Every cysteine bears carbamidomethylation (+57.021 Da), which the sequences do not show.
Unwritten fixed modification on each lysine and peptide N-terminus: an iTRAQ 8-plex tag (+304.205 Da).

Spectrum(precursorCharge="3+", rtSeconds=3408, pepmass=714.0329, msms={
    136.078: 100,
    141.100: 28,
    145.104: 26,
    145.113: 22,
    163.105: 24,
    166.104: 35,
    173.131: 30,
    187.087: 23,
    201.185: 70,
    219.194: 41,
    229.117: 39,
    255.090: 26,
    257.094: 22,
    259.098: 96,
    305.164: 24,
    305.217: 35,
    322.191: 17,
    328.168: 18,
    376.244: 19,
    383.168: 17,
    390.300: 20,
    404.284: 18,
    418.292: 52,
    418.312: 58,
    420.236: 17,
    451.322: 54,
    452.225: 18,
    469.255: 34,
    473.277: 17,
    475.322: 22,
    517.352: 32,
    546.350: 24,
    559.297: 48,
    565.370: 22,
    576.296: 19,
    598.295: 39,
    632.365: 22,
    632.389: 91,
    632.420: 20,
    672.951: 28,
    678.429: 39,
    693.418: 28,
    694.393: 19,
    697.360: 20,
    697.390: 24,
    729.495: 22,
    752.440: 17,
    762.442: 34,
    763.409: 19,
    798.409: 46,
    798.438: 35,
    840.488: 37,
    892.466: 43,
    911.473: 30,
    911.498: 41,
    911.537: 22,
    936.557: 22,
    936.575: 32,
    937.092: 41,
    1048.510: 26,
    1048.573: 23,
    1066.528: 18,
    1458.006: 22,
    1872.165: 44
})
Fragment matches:
  136.078 imm. Y
  305.164 y2-NH3
  322.191 y2
  390.300 a1
  418.292 b1
  452.225 y3-NH3
  469.255 y3
  517.352 b2
  598.295 y4
  632.389 b3
  697.360 y5
  798.409 y6
  892.466 b5
  911.498 y7
  1048.510 b7-H2O
  1066.528 b7
Call: LVDMESSYLTVEFFR [confident]
Mods: only the fixed ones | Formula: C91[13C]7H150N21[15N]O29S | Intensity explained: 30% | Backbone bonds with an ion: 11 of 14 | Precursor neutral mass: 2139.077 Da | Stretches of unproven order: M4-E5, F14-R15

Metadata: Derived from Arachis hypogaea. The sample: run type: fraction series; material: shell; extract: high-pH reversed-phase peptide fraction; itraq channels: mixed treatment conditions. Digested with trypsin. Instrument: TripleTOF 5600.